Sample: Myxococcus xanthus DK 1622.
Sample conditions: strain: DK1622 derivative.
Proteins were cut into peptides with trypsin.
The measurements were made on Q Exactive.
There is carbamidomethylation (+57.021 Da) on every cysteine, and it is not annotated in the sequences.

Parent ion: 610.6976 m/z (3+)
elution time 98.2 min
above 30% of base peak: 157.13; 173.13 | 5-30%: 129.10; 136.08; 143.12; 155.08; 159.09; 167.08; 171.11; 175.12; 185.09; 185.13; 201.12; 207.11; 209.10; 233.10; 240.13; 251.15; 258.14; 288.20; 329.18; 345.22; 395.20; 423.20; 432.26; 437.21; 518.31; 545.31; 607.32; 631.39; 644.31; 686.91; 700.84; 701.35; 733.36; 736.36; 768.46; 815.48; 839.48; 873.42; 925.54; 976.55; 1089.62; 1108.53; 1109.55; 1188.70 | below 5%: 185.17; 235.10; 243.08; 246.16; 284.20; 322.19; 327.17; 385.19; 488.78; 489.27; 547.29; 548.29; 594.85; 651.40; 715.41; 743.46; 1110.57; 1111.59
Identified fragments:
143.12	internal-LG-CO
157.13	internal-LA-CO
171.11	internal-LG
173.13	a2
175.12	y1
185.13	internal-LA
201.12	b2
209.10	internal-HA
240.13	b3-H2O
251.15	internal-LH
258.14	b3
284.20	internal-ALV
322.19	internal-LHA
327.17	b4-H2O
329.18	internal-GSLA
488.78	y8^2+
518.31	y4
545.31	y9^2+
594.85	y10^2+
631.39	y5
651.40	y11^2+
686.91	y12^2+
743.46	y13^2+
768.46	y6
815.48	y15^2+
839.48	y7
976.55	y8
1089.62	y9
1188.70	y10
First choice: SLGSLALVLHAHLPFVR - 99%
Precursor error: +1.9 ppm | Share of listed intensity explained: 60% | Backbone bonds with an ion: 13 of 16 | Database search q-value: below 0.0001 | Source protein: Glycosyl hydrolase, family 57 (MXAN_2994, Q1D820) | Protein positions: 2-18 | Neutral mass: 1829.071 Da | Residues the ladder does not order: S1-L2, P14-V16